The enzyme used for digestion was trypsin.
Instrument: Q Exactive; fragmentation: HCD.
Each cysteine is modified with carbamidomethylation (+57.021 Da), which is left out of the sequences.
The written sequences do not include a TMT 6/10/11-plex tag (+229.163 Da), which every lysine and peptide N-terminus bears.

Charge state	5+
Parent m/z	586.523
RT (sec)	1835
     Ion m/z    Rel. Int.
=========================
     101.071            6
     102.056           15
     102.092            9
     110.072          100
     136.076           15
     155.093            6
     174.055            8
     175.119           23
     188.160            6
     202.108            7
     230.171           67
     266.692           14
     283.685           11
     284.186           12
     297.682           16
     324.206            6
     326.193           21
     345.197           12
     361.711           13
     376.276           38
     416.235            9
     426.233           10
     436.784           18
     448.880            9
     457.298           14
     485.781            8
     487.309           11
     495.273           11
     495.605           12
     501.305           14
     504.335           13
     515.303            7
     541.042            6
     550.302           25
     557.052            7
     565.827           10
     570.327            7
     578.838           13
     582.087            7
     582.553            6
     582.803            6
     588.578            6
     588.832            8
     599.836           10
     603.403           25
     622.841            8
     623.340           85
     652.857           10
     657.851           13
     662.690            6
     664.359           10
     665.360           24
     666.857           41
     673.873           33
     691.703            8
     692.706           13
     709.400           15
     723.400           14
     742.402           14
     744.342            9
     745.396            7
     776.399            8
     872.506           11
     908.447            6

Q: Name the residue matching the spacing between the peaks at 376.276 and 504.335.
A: The peaks are 128.059 apart, matching glutamine (Q) with residue mass 128.059.

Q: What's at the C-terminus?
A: Lysine, K.

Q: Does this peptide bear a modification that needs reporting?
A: Yes, namely oxidation to kynurenine on W11.

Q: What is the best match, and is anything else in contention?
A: DAVKEEDSLHW[Trp->Kynurenin]QRPGDVQK (90%)

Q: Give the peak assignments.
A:
mz,ion
376.276,y1
504.335,y2
603.403,y3
872.506,y6
578.838,y8++
673.873,y9++
742.402,y10++
495.273,y10+++
345.197,b1
416.235,b2
515.303,b3
436.784,b4++
501.305,b5++
565.827,b6++
623.340,b7++
666.857,b8++
723.400,b9++
570.327,y8-NH3++
665.360,y9-NH3++
657.851,b8-H2O++
487.309,a3
101.071,imm. Q
102.056,imm. E
110.072,imm. H
230.171,cleaved tag
495.605,y10+++ 13C